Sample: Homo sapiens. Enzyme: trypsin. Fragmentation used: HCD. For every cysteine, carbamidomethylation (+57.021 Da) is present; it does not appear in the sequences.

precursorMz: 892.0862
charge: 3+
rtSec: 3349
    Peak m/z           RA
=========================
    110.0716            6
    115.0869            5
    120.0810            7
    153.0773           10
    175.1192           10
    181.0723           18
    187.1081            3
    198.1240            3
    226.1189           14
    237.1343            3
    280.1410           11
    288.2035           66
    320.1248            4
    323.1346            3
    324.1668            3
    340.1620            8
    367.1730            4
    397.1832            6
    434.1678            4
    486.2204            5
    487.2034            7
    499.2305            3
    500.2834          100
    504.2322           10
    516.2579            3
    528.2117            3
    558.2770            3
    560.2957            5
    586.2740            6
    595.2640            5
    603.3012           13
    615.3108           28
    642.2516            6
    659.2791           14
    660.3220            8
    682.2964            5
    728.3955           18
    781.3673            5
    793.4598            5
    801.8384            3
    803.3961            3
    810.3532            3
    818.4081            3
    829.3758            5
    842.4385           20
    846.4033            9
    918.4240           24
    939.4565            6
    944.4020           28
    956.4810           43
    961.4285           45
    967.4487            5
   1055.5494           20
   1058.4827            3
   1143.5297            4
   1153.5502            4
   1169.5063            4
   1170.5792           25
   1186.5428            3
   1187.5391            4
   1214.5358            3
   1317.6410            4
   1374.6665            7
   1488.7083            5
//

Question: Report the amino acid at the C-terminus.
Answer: Arginine, symbol R.

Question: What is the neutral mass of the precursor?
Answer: It is 2673.237 Da, since (m/z − 1.00728) × 3 gives that value.

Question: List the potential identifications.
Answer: [+43.0058]-HVSHVGWDPQNGFDVNNLDPDLR (0.99)

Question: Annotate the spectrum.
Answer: y4 at 500.2834 | y2 at 288.2035 | b8 at 961.4285 | y8 at 956.4810 | y5 at 615.3108 | y10 at 1170.5792 | y7 at 842.4385 | y9 at 1055.5494 | y6 at 728.3955 | b1 at 181.0723 | PQNGFD internal at 659.2791 | PQ internal at 226.1189 | b5 at 603.3012 | b2 at 280.1410 | y1 at 175.1192 | a1 at 153.0773 | b4 at 504.2322 | b7 at 846.4033 | PQN internal at 340.1620 | b6 at 660.3220 | imm(F) at 120.0810 | y12 at 1374.6665 | PQNG internal at 397.1832 | imm(H) at 110.0716 | y8-NH3 at 939.4565 | y13 at 1488.7083 | b4-H2O at 486.2204 | y10-NH3 at 1153.5502 | b3 at 367.1730 | NGFD internal at 434.1678 | GFD internal at 320.1248 | y11 at 1317.6410 | b10 M+1 at 1187.5391 | b10-NH3 at 1169.5063 | VSH internal at 324.1668 | b10 at 1186.5428 | VS internal at 187.1081 | HV internal at 237.1343 | a7 at 818.4081 | PQ-CO internal at 198.1240 | b14 2+ at 810.3532 | b14-NH3 2+ at 801.8384 | b9 at 1058.4827

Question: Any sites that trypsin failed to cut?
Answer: The peptide contains none.

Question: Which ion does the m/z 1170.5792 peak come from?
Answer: You are looking at y10 at m/z 1170.5792, which corresponds to the last 10 residues (DVNNLDPDLR), charge 1+.

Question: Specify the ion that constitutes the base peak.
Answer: m/z 500.2834 is labelled y4, which refers to the last 4 residues (PDLR), charge 1+.

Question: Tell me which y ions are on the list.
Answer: y1, y2, y4, y5, y6, y7, y8, y9, y10, y11, y12 and y13.